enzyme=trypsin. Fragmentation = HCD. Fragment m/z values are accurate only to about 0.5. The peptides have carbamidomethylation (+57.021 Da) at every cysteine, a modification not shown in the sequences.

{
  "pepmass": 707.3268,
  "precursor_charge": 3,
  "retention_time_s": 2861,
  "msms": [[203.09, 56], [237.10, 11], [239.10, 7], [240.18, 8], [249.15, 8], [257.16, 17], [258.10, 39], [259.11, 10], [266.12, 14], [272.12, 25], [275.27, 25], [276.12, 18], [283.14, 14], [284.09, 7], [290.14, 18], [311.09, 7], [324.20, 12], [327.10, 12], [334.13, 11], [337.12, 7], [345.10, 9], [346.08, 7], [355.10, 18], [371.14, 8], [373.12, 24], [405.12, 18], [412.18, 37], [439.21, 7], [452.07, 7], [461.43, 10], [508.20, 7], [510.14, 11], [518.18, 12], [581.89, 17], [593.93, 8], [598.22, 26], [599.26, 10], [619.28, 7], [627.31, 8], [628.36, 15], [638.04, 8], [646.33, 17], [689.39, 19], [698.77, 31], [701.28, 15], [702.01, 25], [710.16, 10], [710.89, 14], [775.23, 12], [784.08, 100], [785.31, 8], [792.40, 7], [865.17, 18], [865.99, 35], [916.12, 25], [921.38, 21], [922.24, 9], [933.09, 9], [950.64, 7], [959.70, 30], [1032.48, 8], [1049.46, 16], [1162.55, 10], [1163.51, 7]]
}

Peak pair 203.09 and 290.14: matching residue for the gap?
The gap equals 87.05 and corresponds to serine (S), which has a residue mass of 87.03.

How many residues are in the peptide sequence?
16 residues long.

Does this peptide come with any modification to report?
No.

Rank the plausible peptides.
SDSTYFQEIQHWWHQK
Reliability: 99%

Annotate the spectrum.
m/z 203.09: b2
m/z 257.16: y2-H2O
m/z 258.10: y2-NH3
m/z 272.12: b3-H2O
m/z 275.27: y2
m/z 290.14: b3
m/z 373.12: b4-H2O
m/z 412.18: y3
m/z 461.43: y6(2+)
m/z 581.89: y8(2+)
m/z 598.22: y4
m/z 599.26: y4+i
m/z 646.33: y9(2+)
m/z 701.28: b6
m/z 710.16: y10(2+)
m/z 784.08: y11(2+)
m/z 916.12: y13(2+)
m/z 921.38: y6
m/z 922.24: y6+i
m/z 950.64: y14-H2O(2+)
m/z 959.70: y14(2+)
m/z 1032.48: y7-NH3
m/z 1049.46: y7
m/z 1162.55: y8
m/z 1163.51: y8+i

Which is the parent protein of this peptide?
Uncharacterized HTH-type transcriptional regulator YkuM (ykuM, O34827), residues 189 to 204.

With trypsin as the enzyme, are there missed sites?
No, none.

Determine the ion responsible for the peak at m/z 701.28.
m/z 701.28, ion b6, the first 6 residues (SDSTYF), charge 1+.

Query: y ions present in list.
y2, y3, y4, y6, y7, y8, y9, y10, y11, y13 and y14.